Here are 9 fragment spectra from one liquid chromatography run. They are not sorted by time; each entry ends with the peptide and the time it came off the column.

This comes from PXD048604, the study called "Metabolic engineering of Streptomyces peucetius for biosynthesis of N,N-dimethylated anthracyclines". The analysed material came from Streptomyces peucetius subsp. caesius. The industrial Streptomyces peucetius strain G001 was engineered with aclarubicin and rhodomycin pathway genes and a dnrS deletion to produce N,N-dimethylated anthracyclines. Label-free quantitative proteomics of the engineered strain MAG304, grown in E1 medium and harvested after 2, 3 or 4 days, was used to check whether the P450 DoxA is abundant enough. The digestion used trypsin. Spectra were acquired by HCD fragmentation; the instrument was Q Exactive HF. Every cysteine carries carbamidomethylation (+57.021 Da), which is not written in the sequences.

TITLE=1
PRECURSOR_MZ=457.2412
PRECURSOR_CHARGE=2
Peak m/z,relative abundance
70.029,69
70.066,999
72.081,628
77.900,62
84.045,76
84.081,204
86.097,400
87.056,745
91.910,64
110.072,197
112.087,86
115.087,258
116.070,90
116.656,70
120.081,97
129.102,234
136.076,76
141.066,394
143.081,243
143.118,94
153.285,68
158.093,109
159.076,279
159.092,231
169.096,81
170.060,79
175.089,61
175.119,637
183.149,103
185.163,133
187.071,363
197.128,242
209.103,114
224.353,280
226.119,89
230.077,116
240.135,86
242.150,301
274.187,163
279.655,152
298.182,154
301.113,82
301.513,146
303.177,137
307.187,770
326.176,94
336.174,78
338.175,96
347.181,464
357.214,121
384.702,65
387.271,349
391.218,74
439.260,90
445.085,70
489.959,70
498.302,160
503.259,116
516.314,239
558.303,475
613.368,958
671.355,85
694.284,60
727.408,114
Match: ADNPELVR
Confidence: 99%
Annotated peaks: 70.07 imm P, 613.37 y5, 307.19 y5²⁺, 87.06 imm N, 175.12 y1, 72.08 imm V, 86.10 imm L/I, 187.07 b2, 387.27 y3, 159.08 a2, 516.31 y4, 274.19 y2, 498.30 y4-H2O, 298.18 y5-H2O²⁺, 230.08 internal-DN, 727.41 y6, 158.09 y1-NH3, 112.09 imm R-NH3, 301.11 b3, 84.05 imm E-H2O
RT (min): 24.3

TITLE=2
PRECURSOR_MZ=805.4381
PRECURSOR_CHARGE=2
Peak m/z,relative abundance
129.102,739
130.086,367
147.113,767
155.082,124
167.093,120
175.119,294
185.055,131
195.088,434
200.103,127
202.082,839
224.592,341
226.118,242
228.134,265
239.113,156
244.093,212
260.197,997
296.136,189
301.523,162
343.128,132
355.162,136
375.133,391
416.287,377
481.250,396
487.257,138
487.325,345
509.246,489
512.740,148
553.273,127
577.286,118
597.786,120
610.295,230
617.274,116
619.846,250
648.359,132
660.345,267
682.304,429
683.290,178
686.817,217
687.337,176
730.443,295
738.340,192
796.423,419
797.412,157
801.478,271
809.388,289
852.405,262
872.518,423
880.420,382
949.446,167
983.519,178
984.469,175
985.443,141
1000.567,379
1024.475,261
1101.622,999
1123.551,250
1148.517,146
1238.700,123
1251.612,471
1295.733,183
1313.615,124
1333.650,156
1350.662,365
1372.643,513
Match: SNIGHTQAASGVAGVIK
Confidence: 99%
Annotated peaks: 1101.62 y12, 260.20 y2, 202.08 b2, 147.11 y1, 129.10 y1-H2O, 509.25 b5, 1251.61 b14, 195.09 internal-GH, 872.52 y10, 796.42 precursor-H2O²⁺, 481.25 a5, 880.42 b9, 1000.57 y11, 416.29 y4, 130.09 y1-NH3, 1350.66 b15, 487.33 y5, 730.44 y8, 809.39 b8, 801.48 y9, 228.13 internal-NI, 1024.48 b11, 619.85 y13²⁺, 1123.55 b12, 610.30 b6, 738.34 b7, 296.14 internal-GHT, 949.45 b10-H2O, 239.11 internal-HT, 1333.65 b15-NH3, 512.74 b11²⁺, 355.16 b4-NH3, 648.36 y14²⁺, 185.06 b2-NH3, 553.27 b12-H2O²⁺, 200.10 internal-QA, 1238.70 y13, 167.09 internal-GH-CO, 597.79 b13²⁺
RT (min): 31.1

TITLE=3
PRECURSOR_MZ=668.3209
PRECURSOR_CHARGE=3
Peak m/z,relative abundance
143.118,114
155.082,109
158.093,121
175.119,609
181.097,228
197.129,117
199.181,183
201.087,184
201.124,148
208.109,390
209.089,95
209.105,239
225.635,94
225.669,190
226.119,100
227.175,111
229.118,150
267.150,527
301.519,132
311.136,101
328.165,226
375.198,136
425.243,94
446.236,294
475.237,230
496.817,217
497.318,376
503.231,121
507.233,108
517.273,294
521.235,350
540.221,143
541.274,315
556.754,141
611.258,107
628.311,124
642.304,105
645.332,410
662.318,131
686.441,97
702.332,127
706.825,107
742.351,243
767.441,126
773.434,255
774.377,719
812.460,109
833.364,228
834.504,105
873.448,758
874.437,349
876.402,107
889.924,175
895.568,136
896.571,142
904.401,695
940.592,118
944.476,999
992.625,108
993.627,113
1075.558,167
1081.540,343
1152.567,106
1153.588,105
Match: QPFFAEMAHAVEQAAAER
Confidence: 99%
Annotated peaks: 944.48 y9, 873.45 y8, 774.38 y7, 904.40 b8-H2O, 175.12 y1, 645.33 y6, 208.11 b2-H2O, 521.24 b9-H2O²⁺, 1081.54 y10, 541.27 y10²⁺, 517.27 y5, 446.24 y4, 742.35 y14²⁺, 209.11 internal-AH, 833.36 b7-H2O, 201.09 internal-AE, 229.12 internal-VE, 201.12 internal-VE-CO, 556.75 b10-H2O²⁺, 375.20 y3, 662.32 precursor-H2O³⁺, 702.33 b6-H2O, 628.31 y6-NH3, 158.09 y1-NH3, 503.23 b4-NH3, 706.83 y13²⁺, 1152.57 y11, 642.30 y12²⁺, 226.12 b2, 209.09 b2-NH3
RT (min): 65.0

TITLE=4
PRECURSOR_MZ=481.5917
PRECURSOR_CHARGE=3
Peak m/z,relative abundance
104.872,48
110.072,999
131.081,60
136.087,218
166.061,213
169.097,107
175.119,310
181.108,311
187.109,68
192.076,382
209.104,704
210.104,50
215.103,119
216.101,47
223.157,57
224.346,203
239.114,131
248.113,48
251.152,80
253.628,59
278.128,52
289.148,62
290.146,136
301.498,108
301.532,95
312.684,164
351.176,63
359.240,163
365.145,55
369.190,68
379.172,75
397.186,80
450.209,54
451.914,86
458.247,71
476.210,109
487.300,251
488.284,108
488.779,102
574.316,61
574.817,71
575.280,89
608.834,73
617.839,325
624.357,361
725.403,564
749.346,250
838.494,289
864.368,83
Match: AHSATHLTHQALR
Confidence: 99%
Annotated peaks: 110.07 imm H, 209.10 b2, 725.40 y6, 624.36 y5, 617.84 y11²⁺, 181.11 a2, 175.12 y1, 838.49 y7, 487.30 y4, 312.68 y5²⁺, 359.24 y3, 239.11 internal-TH, 488.28 y8²⁺, 397.19 internal-HSAT, 251.15 internal-HL, 608.83 y11-H2O²⁺, 574.82 y10²⁺ iso1, 574.32 y10²⁺, 223.16 internal-HL-CO, 450.21 b5-H2O, 278.13 b3-H2O
Another precursor seems to contribute: VDSSVADDR, 2+, precursor 482.22. Ions: 215.10 b2, 290.15 y2, 476.21 y4, 575.28 y5, 749.35 y7, 864.37 y8
RT (min): 17.3

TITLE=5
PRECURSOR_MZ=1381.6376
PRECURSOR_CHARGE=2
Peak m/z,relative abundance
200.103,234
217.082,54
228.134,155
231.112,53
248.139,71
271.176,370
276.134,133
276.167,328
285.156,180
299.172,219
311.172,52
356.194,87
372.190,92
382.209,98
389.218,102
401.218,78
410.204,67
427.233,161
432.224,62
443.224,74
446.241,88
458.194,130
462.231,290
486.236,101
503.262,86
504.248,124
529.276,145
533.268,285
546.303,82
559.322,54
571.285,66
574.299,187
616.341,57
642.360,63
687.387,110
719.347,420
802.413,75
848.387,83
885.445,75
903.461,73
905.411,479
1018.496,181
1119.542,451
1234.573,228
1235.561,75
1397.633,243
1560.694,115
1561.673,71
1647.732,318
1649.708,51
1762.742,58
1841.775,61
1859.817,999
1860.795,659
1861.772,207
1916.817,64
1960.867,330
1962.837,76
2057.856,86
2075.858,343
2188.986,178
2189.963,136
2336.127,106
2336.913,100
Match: AAGVQFLDTPDSYYDTLGEWAGETR
Confidence: 99%
Annotated peaks: 1859.82 y16, 905.41 y8, 1119.54 y10, 719.35 y6, 271.18 a4, 1960.87 y17, 276.17 y2, 1647.73 y14, 462.23 y4, 533.27 y5, 1397.63 y12, 200.10 b3, 1234.57 y11, 299.17 b4, 574.30 b6, 1018.50 y9, 285.16 internal-GVQ, 2188.99 y19, 427.23 b5, 228.13 internal-VQ, 276.13 internal-QF, 504.25 internal-QFLD, 1560.69 y13, 687.39 b7, 389.22 internal-QFL, 486.24 internal-LGEW, 356.19 internal-AGVQ, 2057.86 y18-H2O, 848.39 y7, 546.30 a6, 802.41 b8, 885.45 b9-H2O, 903.46 b9, 248.14 internal-QF-CO, 410.20 b5-NH3, 432.22 internal-GVQF, 1762.74 y15, 217.08 internal-DT
RT (min): 64.9

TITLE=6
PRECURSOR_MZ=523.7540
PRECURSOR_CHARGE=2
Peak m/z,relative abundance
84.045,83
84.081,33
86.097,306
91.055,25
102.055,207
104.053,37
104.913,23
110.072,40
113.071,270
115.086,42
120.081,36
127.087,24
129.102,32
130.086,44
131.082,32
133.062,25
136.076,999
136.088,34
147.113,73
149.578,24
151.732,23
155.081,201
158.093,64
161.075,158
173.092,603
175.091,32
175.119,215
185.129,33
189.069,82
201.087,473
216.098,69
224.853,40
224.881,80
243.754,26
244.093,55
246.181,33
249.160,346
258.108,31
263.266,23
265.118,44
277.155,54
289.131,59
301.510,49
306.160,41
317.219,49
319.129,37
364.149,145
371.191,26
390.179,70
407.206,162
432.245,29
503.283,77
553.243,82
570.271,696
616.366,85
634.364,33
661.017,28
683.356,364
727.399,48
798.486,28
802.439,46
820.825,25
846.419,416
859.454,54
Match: AEYIYTMR
Confidence: 99%
Annotated peaks: 136.08 imm Y, 570.27 y4, 173.09 a2, 201.09 b2, 846.42 y6, 683.36 y5, 249.16 internal-YI-CO, 86.10 imm L/I, 175.12 y1, 102.06 imm E, 407.21 y3, 364.15 b3, 84.05 imm E-H2O, 553.24 y4-NH3, 390.18 y3-NH3, 158.09 y1-NH3, 289.13 y2-NH3, 277.16 internal-YI, 265.12 internal-YT, 306.16 y2, 104.05 imm M
RT (min): 36.2

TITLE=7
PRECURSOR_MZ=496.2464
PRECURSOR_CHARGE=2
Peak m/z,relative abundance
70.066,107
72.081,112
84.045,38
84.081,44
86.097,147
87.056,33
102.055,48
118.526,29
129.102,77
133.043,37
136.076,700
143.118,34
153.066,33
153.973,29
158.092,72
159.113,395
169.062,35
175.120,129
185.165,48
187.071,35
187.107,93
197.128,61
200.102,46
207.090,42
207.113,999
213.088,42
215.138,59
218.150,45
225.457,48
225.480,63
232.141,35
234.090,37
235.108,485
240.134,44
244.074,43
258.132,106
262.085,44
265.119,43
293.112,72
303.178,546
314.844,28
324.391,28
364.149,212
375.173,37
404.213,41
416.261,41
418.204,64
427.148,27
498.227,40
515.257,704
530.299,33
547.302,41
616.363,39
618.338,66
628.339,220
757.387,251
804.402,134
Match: AYELPDAGR
Confidence: 99%
Annotated peaks: 207.11 a2, 515.26 y5, 136.08 imm Y, 303.18 y3, 235.11 b2, 757.39 y7, 628.34 y6, 364.15 b3, 86.10 imm L/I, 175.12 y1, 70.07 imm P, 258.13 y5²⁺, 158.09 y1-NH3, 293.11 internal-YE, 418.20 y4, 102.06 imm E, 265.12 internal-YE-CO, 213.09 internal-PD, 498.23 y5-NH3, 84.05 imm E-H2O, 232.14 y2, 187.07 internal-DA
Another precursor seems to contribute: SVGEAMAIGR, 2+, precursor 495.76. Ions: 187.11 b2, 416.26 y4, 547.30 y5, 618.34 y6, 804.40 y8
RT (min): 31.1

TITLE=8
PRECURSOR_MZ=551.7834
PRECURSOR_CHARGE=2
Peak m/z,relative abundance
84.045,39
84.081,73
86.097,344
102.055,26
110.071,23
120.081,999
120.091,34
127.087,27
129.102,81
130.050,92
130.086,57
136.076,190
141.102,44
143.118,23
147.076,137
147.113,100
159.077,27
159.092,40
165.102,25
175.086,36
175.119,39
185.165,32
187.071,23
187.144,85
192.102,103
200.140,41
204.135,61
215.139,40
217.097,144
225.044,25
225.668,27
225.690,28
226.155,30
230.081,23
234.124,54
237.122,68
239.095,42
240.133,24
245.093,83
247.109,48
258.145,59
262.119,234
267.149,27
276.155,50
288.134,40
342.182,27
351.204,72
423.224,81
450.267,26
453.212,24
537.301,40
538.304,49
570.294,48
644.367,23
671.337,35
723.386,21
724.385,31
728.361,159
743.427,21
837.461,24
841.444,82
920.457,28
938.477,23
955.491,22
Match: FNLGTFFEK
Confidence: 99%
Annotated peaks: 120.08 imm F, 86.10 imm L/I, 262.12 b2, 728.36 y6, 147.11 y1, 245.09 b2-NH3, 841.44 y7, 129.10 y1-H2O, 423.22 y3, 84.08 imm K-NH3, 258.15 y2-H2O, 130.09 y1-NH3, 234.12 a2, 276.16 y2, 570.29 y4, 84.05 imm E-H2O, 671.34 y5, 159.08 internal-GT, 102.06 imm E, 453.21 internal-GTFF, 955.49 y8
RT (min): 60.9

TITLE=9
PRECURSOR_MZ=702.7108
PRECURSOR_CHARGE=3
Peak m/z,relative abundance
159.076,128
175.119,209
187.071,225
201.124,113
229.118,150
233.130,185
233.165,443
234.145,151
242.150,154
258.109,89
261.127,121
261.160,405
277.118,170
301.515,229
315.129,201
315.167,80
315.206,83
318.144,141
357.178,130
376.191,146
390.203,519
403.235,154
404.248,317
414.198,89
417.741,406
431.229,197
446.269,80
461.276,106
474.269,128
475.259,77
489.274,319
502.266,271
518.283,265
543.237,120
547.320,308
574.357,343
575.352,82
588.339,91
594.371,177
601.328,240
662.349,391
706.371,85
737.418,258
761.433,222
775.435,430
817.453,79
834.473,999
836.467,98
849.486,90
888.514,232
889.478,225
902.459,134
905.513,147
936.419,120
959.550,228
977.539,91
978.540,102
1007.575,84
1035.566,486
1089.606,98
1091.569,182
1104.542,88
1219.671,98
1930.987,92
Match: LFEVVGEQIDAAPYGIAVSK
Confidence: 99%
Annotated peaks: 834.47 y8, 390.20 b3, 233.17 a2, 417.74 y8²⁺, 261.16 b2, 574.36 y6, 489.27 b4, 404.25 y4, 502.27 internal-PYGIA, 737.42 y7, 315.13 internal-GEQ, 431.23 internal-PYGI, 1091.57 y11, 242.15 internal-GIA, 234.15 y2, 905.51 y9, 318.14 internal-PYG, 902.46 b8, 357.18 internal-QID, 461.28 a4, 588.34 b5, 258.11 internal-DAA, 414.20 internal-VGEQ, 315.21 y3-H2O, 817.45 y8-NH3, 475.26 internal-FEVV
RT (min): 59.7